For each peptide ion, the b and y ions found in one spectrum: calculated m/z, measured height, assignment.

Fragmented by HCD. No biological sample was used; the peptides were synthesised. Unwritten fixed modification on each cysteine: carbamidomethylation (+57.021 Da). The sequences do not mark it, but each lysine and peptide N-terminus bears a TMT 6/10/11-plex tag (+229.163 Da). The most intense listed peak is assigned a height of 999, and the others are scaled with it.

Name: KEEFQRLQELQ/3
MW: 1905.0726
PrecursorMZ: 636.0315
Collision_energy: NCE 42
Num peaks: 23
147.076 999 y1
260.160 230 y2
294.218 170 b1++
358.739 340 b2++
423.260 629 b3++
496.794 400 b4++
517.262 10 y4
560.824 400 b5++
587.428 50 b1
638.874 80 b6++
695.416 170 b7++
716.471 40 b2
759.446 110 b8++
786.447 40 y6
823.967 140 b9++
845.513 40 b3
880.509 20 b10++
914.505 40 y7
992.582 20 b4
1061.574 100 y8
1120.640 30 b5
1190.616 60 y9
1319.659 60 y10

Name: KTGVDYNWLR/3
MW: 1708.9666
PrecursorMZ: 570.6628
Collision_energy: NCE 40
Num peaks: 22
175.119 639 y1
288.203 60 y2
294.218 70 b1++
344.742 40 b2++
373.252 140 b3++
422.786 70 b4++
474.282 70 y3
480.300 999 b5++
561.832 250 b6++
587.428 50 b1
588.325 60 y4
618.853 609 b7++
711.893 40 b8++
751.389 529 y5
768.435 60 b9++
844.566 10 b4
866.416 120 y6
959.593 80 b5
1022.505 90 y8
1122.656 20 b6
1123.553 140 y9
1236.699 100 b7

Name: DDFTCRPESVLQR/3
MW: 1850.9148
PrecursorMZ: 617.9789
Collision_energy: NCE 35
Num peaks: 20
175.119 999 y1
303.178 71 y2
345.197 428 b1
414.732 143 y7++
416.262 71 y3
460.224 571 b2
512.740 357 b6++
602.362 428 y5
607.292 285 b3
625.787 143 b8++
669.303 285 b9++
696.856 500 y11++
708.340 214 b4
718.838 357 b10++
731.405 143 y6
754.370 285 y12++
775.380 285 b11++
828.457 714 y7
839.409 214 b12++
868.371 71 b5

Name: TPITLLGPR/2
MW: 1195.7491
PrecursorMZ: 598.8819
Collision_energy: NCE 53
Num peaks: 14
175.119 350 y1
272.172 180 y2
329.193 200 y3
331.218 999 b1
385.250 40 y7++
428.271 30 b2
442.277 120 y4
541.355 280 b3
555.361 70 y5
642.402 250 b4
656.409 70 y6
755.486 40 b5
769.493 30 y7
866.546 80 y8

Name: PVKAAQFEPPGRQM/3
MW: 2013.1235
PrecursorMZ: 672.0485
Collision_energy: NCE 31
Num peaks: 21
150.058 10 y1
278.117 10 y2
343.176 80 y6++
392.278 60 b3++
426.291 30 b2
427.797 90 b4++
463.315 190 b5++
527.345 290 b6++
588.292 80 y5
600.879 160 b7++
665.400 999 b8++
685.345 579 y6
713.927 60 b9++
790.964 30 b11++
794.927 40 y12++
814.388 40 y7
844.461 10 y13++
925.624 20 b5
961.456 50 y8
1089.515 30 y9
1160.552 10 y10

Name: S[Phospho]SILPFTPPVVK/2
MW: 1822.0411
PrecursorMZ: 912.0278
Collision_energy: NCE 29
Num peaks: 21
376.276 250 y1
397.169 150 b1
475.344 140 y2
484.201 40 b2
557.347 10 y8++
574.413 10 y3
597.285 240 b3
613.889 10 y9++
671.465 70 y4
710.369 999 b4
768.518 919 y5
869.566 190 y6
954.490 90 b6
1016.634 40 y7
1055.538 40 b7
1113.687 889 y8
1226.771 140 y9
1339.855 20 y10
1348.712 10 b10
1426.887 60 y11
1447.780 20 b11

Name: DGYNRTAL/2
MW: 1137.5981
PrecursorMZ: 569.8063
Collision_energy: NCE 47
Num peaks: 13
132.102 120 y1
203.139 70 y2
304.187 20 y3
345.197 999 b1
402.219 370 b2
418.217 60 b5++
460.288 40 y4
468.740 20 b6++
504.259 10 b7++
565.282 270 b3
679.325 160 b4
737.394 20 y6
794.416 400 y7

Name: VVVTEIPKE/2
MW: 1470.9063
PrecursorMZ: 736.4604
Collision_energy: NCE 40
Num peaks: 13
329.239 649 b1
428.307 519 b2
505.318 50 y2
527.375 250 b3
602.371 999 y3
628.423 150 b4
715.455 140 y4
757.466 430 b5
844.498 50 y5
870.550 160 b6
945.545 80 y6
1044.614 50 y7
1143.682 50 y8

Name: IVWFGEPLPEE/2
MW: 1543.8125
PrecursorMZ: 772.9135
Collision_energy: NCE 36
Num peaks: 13
148.060 20 y1
277.103 100 y2
343.254 230 b1
374.156 999 y3
442.323 350 b2
487.240 20 y4
584.293 30 y5
628.402 310 b3
775.470 230 b4
832.492 190 b5
961.534 470 b6
1058.587 150 b7
1171.671 140 b8